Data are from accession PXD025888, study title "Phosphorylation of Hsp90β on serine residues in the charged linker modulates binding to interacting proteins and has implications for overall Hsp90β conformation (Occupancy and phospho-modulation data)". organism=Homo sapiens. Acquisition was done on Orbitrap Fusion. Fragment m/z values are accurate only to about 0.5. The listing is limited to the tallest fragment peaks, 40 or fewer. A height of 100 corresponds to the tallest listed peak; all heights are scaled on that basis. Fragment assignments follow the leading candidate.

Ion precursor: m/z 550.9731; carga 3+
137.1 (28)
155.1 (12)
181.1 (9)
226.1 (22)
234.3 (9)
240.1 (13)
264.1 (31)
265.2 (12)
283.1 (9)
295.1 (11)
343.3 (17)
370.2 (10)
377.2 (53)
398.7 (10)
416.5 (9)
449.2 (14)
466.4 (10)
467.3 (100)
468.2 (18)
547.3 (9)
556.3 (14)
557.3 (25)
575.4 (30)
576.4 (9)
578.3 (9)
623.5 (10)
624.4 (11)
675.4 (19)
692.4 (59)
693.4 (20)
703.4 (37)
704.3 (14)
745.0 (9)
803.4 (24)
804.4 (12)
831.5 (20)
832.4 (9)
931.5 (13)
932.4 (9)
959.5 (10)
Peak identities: y_1-H2O (137.1) | y_1 (155.1) | y_4++ (234.3) | b_2 (264.1) | y_2 (283.1) | y_3 (370.2) | b_3 (377.2) | b_7++ (416.5) | y_4-H2O (449.2) | y_4 (467.3) | y_4 M+1 (468.2) | a_5 (547.3) | b_5-H2O (557.3) | b_5 (575.4) | b_5 M+1 (576.4) | y_5-NH3 (578.3) | y_6-NH3 or a_6 (675.4) | y_6 (692.4) | y_6 M+1 (693.4) | b_6 (703.4) | b_6 M+1 (704.3) | b_7 (831.5) | b_7 M+1 (832.4) | y_8-NH3 or a_8 (931.5) | b_8 (959.5)
Ranked matches: {"R(+10)PLPTQQQPQPSQK(+8)": 0.99}
Modifications: a heavy SILAC label on R1 and a heavy SILAC label on K14
Error: +0.4 ppm
Intensity explained: 75%
Neutral mass: 1649.897 Da